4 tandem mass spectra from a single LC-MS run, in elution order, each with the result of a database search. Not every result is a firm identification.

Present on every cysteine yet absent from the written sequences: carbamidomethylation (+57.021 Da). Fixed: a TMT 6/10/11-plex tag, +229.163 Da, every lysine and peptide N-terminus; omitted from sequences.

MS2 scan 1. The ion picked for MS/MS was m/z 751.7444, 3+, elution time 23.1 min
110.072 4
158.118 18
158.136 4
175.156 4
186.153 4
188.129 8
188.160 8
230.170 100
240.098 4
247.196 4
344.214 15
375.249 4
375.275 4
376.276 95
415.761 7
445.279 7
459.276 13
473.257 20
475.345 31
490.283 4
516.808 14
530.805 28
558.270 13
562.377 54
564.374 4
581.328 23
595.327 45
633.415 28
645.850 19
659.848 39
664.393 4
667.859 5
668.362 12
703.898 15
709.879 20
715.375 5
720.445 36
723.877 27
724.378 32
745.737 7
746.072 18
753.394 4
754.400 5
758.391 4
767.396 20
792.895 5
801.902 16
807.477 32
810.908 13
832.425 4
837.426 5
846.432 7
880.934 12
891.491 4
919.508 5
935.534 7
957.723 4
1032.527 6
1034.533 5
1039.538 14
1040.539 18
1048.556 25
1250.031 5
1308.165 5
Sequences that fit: {"NEKSE[Methyl]EEQSSASVK": "strong"}
Mods: methylation on E5
Calculated monoisotopic mass: 2252.2105 Da
From protein: Heterogeneous nuclear ribonucleoproteins C1/C2 (Hnrnpc, Q9Z204)
Explained peaks: {"230.170": "cleaved tag", "344.214": "b1", "376.276": "y1", "415.761": "b3^2", "459.276": "b4^2", "473.257": "b2", "475.345": "y2", "530.805": "b5^2", "562.377": "y3", "595.327": "b6^2", "633.415": "y4", "659.848": "b7^2", "720.445": "y5", "723.877": "b8^2", "724.378": "b8^2 iso1", "745.737": "p-H2O^3", "746.072": "p-NH3^3", "758.391": "b9-H2O^2", "767.396": "b9^2", "801.902": "b10-H2O^2", "807.477": "y6", "810.908": "b10^2", "837.426": "b11-H2O^2", "846.432": "b11^2", "880.934": "b12-H2O^2", "935.534": "y7"}

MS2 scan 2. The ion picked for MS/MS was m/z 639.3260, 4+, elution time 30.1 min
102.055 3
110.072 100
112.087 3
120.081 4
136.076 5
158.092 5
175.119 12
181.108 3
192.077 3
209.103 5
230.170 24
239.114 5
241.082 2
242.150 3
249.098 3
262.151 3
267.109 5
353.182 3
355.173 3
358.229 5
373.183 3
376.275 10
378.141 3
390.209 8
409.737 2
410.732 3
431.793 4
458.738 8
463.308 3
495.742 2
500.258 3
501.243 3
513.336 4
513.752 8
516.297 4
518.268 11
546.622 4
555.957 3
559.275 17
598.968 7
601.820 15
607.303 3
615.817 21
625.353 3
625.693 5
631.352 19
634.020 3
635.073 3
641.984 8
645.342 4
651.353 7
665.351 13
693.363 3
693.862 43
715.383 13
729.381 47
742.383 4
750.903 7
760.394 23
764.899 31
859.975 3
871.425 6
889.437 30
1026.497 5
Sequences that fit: {"QSAERN[Deamidated]SNLVGAAHEELQQSR": "strong", "QSAERNSN[Deamidated]LVGAAHEELQQSR": "very weak"}
Positional isomers that this scan does not fully resolve.
Mods: deamidation on N6
Calculated monoisotopic mass: 2553.2734 Da
From protein: Prelamin-A/C (Lmna, P48678)
Explained peaks, taking the likeliest candidate: {"102.055": "immonium E", "110.072": "immonium H", "112.087": "immonium R-NH3", "158.092": "y1-NH3", "175.119": "y1", "181.108": "internal-AH-CO", "209.103": "internal-AH", "230.170": "cleaved tag", "239.114": "internal-HE-CO", "242.150": "internal-LQ", "249.098": "internal-HE-H2O", "262.151": "y2", "267.109": "internal-HE", "358.229": "b1", "373.183": "y3-NH3", "390.209": "y3", "458.738": "b6^2", "500.258": "y4-H2O", "501.243": "y4-NH3", "513.752": "y8^2", "516.297": "b3", "518.268": "y4", "555.957": "b14^3", "559.275": "b8^2", "598.968": "b15^3", "607.303": "b9-NH3^2", "615.817": "b9^2", "631.352": "y5", "635.073": "p-NH3^4", "641.984": "b16^3", "645.342": "b4", "665.351": "b10^2", "693.862": "b11^2", "729.381": "b12^2", "742.383": "y6-H2O", "760.394": "y6", "764.899": "b13^2", "871.425": "y7-H2O", "889.437": "y7", "1026.497": "y8"}

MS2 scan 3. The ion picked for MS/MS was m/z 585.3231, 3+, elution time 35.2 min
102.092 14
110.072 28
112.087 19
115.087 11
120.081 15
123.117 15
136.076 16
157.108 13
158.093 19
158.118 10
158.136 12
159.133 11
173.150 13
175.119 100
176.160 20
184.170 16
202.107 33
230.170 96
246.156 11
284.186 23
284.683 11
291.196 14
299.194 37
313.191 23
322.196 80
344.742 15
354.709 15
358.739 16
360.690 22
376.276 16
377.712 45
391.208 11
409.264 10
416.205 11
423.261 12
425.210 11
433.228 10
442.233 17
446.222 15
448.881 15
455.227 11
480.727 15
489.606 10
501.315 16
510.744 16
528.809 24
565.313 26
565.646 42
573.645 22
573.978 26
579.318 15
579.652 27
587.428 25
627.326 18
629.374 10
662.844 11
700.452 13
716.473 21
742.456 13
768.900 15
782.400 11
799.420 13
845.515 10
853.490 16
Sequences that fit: {"KEEELQAALAR with a calcium ion in place of two protons (+37.947 Da) (unlocalised)": "strong"}
Explained peaks: {"112.087": "immonium R-NH3", "157.108": "y1-H2O", "158.093": "y1-NH3", "175.119": "y1", "230.170": "cleaved tag", "246.156": "y2", "358.739": "b2^2", "423.261": "b3^2", "446.222": "y8-H2O^2", "455.227": "y8^2", "501.315": "y5", "510.744": "y9-H2O^2", "579.318": "p-H2O^3", "579.652": "p-NH3^3", "587.428": "b1", "627.326": "b6^2", "629.374": "y6", "662.844": "b7^2", "716.473": "b2", "742.456": "y7", "845.515": "b3"}

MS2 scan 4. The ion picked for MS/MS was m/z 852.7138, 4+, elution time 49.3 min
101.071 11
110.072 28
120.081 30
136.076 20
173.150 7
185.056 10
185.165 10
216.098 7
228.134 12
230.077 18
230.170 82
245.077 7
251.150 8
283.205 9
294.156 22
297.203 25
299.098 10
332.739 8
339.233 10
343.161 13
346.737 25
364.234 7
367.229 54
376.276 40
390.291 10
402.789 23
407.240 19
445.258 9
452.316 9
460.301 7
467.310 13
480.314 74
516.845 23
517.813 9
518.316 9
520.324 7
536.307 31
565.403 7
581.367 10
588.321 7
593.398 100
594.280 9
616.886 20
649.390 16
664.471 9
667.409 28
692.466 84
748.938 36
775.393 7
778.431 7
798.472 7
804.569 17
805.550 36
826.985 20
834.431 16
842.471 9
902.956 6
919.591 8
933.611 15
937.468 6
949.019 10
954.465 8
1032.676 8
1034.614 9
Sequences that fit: no reliable match

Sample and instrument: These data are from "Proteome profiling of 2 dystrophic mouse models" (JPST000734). Source organism: Mus musculus. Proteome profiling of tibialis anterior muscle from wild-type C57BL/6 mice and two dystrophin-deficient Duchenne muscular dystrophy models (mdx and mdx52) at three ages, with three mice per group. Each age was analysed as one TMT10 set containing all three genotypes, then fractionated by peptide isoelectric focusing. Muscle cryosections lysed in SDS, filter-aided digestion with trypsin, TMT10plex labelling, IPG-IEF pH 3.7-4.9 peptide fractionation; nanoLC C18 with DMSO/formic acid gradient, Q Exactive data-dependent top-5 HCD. Protease for the digest: trypsin. Instrument: Q Exactive (fragmentation by HCD).